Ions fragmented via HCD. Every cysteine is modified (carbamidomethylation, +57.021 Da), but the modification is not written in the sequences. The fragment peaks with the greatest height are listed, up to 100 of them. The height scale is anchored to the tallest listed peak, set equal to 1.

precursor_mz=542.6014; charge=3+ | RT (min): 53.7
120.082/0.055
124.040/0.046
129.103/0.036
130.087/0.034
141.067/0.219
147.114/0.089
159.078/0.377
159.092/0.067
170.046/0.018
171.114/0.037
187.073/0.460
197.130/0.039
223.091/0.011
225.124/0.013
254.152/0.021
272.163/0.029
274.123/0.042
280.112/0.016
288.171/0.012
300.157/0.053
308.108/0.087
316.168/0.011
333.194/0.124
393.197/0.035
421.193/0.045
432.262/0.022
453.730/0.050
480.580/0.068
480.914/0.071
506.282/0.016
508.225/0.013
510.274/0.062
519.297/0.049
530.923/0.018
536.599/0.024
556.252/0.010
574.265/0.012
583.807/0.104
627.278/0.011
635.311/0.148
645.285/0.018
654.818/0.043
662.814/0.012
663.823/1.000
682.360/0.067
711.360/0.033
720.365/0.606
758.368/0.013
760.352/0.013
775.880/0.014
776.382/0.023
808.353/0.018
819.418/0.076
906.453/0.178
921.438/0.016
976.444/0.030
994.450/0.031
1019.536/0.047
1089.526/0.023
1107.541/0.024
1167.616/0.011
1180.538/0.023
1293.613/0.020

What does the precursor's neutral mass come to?
The expression (m/z − 1.00728) × 3 evaluates to 1624.782 Da.

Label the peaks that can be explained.
147.114 y1, 333.194 y2, 432.262 y3, 519.297 y4, 682.360 y5, 819.418 y6, 906.453 y7, 453.730 y7++, 1019.536 y8, 510.274 y8++, 583.807 y9++, 663.823 y10++, 300.157 b3, 1293.613 b11, 129.103 y1-H2O, 130.087 y1-NH3, 316.168 y2-NH3, 654.818 y10-H2O++, 225.124 b2-H2O, 272.163 a3, 536.599 precursor-H2O+++, 171.114 internal IG, 280.112 internal CF-CO, 308.108 internal CF, 421.193 internal CFL, 508.225 internal CFLS, 120.082 imm. F, 159.092 imm. W

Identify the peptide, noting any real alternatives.
EIGCFLSHYSVWK
How sure: fairly confident, 90%
Other contenders: EGICFLSHYSVWK [doubtful, 5%]
The order of two neighbouring residues is in doubt.